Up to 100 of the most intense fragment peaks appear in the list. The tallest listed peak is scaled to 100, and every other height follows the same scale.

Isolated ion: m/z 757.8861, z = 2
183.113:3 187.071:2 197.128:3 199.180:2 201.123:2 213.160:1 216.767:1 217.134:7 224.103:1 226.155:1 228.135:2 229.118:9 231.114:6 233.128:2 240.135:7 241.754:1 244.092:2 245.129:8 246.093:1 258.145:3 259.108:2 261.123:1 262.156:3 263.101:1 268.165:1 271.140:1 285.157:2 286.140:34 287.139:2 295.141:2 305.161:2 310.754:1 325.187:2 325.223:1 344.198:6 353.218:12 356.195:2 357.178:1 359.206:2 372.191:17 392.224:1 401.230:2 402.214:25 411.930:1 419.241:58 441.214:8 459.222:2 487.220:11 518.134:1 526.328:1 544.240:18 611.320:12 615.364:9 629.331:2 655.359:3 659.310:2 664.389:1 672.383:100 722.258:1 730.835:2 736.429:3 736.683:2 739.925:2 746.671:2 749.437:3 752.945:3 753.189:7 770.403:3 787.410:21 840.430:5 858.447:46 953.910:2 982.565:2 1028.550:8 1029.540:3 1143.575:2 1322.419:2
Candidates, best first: {"(-17.03)-QFLDGIADGPVPFR": 0.99}
PTMs: cyclisation to pyroglutamate on the N-terminus
Chemical formula: C71H103N17O20
Calculated monoisotopic mass: 1513.7565 Da
Backbone bonds with an ion: 9 of 13
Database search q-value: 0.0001
Peak annotations: AD internal (187.071); PV internal (197.128); LD-CO internal (201.123); PF-CO internal (217.134); LD internal (229.118); a2 (231.114); ADG internal (244.092); PF internal (245.129); b2 (259.108); LDG internal (286.140); y2-NH3 (305.161); a3 (344.198); DGIA internal (357.178); b3 (372.191); y3-H2O (401.230); y3-NH3 (402.214); y3 (419.241); a4 (459.222); b4 (487.220); b5 (544.240); y5 (615.364); y6-NH3 (655.359); y6 (672.383); y7 (787.410); y8-H2O (840.430); y8 (858.447); y10 (1028.550); y11 (1143.575)

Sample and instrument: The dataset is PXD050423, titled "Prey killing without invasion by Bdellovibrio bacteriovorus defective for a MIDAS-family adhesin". The sample: organism: Escherichia coli prey with Bdellovibrio bacteriovorus predator; strain: B. bacteriovorus HD100 Δbd0875 on E. coli S17-1; material: empty bdelloplasts enriched by Percoll gradient; genotype: predator deletion of bd0875 (MIDAS adhesin). The protease used was trypsin. Spectra from Q Exactive, fragmentation method HCD.